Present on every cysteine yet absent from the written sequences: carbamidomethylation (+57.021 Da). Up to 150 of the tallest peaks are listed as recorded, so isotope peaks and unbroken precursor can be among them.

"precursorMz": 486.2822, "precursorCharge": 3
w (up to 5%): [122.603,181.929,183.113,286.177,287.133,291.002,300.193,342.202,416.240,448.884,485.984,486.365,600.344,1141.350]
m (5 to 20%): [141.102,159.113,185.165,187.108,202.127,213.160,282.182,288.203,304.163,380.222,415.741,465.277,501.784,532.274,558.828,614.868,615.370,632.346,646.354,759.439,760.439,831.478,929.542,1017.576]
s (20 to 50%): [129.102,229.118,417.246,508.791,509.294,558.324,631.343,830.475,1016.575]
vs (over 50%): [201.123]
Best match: DLIVSVAKVDERL - confident, 99%
Modifications: none
Chemical formula: C64H113N17O21
Monoisotopic mass: 1455.8297 Da
Precursor mass error: -3.4 ppm
Matched intensity: 86%
Cleavages seen: 10 of 12
Observed mass: 1455.825 Da
Cleavage: one end was not made by the enzyme
Labelled peaks:
int. VS-28	159.113
int. IV-28	185.165
int. VS	187.108
a2	201.123
a2 13C	202.127
int. IV	213.160
b2	229.118
int. IVS-18	282.182
int. VSV	286.177
y2	288.203
int. IVS	300.193
b3	342.202
y6^2+	380.222
y7^2+	415.741
y7^2+ 13C	416.240
y3	417.246
y8^2+	465.277
y9^2+	508.791
y9^2+ 13C	509.294
y4	532.274
y10^2+	558.324
y10^2+ 13C	558.828
y11^2+	614.868
y11^2+ 13C	615.370
y5	631.343
y5 13C	632.346
y6	759.439
y6 13C	760.439
y7	830.475
y7 13C	831.478
y8	929.542
y9	1016.575
y9 13C	1017.576

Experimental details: Proteins were subjected to digestion with Asp-N. Mass spectrometer Orbitrap Exploris 480, fragmentation HCD.